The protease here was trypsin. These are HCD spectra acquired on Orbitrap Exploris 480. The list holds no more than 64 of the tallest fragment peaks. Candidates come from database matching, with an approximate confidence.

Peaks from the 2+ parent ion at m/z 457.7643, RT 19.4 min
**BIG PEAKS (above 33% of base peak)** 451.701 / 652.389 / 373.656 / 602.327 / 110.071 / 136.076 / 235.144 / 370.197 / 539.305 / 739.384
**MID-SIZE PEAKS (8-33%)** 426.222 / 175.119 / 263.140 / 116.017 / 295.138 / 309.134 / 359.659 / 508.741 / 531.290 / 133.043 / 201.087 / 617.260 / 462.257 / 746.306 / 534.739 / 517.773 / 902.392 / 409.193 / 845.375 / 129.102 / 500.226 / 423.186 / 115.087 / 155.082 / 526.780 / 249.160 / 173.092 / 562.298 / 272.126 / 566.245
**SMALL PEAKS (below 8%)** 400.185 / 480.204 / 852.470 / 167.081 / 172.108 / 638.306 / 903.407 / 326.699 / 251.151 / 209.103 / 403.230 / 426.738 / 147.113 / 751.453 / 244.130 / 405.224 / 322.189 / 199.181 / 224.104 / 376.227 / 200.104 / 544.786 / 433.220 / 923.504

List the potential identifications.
{"YVILGGHR": 0.99}

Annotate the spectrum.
{"175.119": "y1 +R", "426.222": "y4 +GGH", "539.305": "y5 +L", "652.389": "y6 +I", "326.699": "y6++", "751.453": "y7 +V", "263.140": "b2 +YV", "376.227": "b3 +I", "409.193": "y4-NH3", "235.144": "a2", "110.071": "imm(H)", "136.076": "imm(Y)"}
Probably co-isolated: RYC[+57.0215]HEVGPC[+57.0215]AEALHAQVER (5+, m/z 457.22): y3 403.230, b3 480.204, y4 531.290, y5 602.327, b4 617.260, y6 739.384, b5 746.306, b6 845.375, y7 852.470, b7 902.392, y8 923.504